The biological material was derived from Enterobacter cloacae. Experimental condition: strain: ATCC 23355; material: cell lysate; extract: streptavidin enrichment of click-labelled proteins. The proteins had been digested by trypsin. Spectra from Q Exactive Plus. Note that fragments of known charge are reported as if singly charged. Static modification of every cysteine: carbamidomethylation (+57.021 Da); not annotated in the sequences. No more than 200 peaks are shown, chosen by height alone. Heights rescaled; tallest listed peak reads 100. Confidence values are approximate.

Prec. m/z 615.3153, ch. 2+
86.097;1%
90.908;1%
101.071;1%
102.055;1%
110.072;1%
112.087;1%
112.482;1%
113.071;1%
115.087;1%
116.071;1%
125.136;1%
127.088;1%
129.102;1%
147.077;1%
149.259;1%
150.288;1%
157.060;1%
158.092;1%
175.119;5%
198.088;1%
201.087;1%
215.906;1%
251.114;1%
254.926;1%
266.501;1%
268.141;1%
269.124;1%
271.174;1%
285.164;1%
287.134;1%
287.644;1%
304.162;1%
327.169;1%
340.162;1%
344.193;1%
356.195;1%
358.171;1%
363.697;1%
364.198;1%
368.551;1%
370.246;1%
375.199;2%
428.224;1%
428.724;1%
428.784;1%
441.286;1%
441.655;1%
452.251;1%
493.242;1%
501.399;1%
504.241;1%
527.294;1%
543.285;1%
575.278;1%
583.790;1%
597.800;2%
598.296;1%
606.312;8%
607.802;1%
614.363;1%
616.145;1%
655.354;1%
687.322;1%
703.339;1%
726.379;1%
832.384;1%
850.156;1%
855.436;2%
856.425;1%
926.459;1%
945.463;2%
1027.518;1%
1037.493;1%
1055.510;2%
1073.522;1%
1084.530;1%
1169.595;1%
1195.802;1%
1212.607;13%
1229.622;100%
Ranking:
* QRLEQAEAER, probability 90%
Mods: none | Precursor mass error: +0.0 ppm | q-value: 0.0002 | Observed mass: 1228.616 Da
Peak identities: 1229.622 -> prec; 606.312 -> prec-H2O(2+); 175.119 -> y1; 945.463 -> y8; 375.199 -> y3; 1055.510 -> b9; 855.436 -> b7; 703.339 -> y6; 926.459 -> b8; 832.384 -> y7; 527.294 -> b4; 268.141 -> b2-NH3; 575.278 -> y5; 285.164 -> b2; 358.171 -> y3-NH3; 86.097 -> imm. L/I; 112.087 -> imm. R-NH3; 102.055 -> imm. E; 158.092 -> y1-NH3; 101.071 -> a1; 504.241 -> y4; 1027.518 -> a9; 287.134 -> y2-NH3; 655.354 -> b5; 1037.493 -> b9-H2O; 1084.530 -> y9-NH3; 428.224 -> b7(2+); 304.162 -> y2; 363.697 -> b6(2+)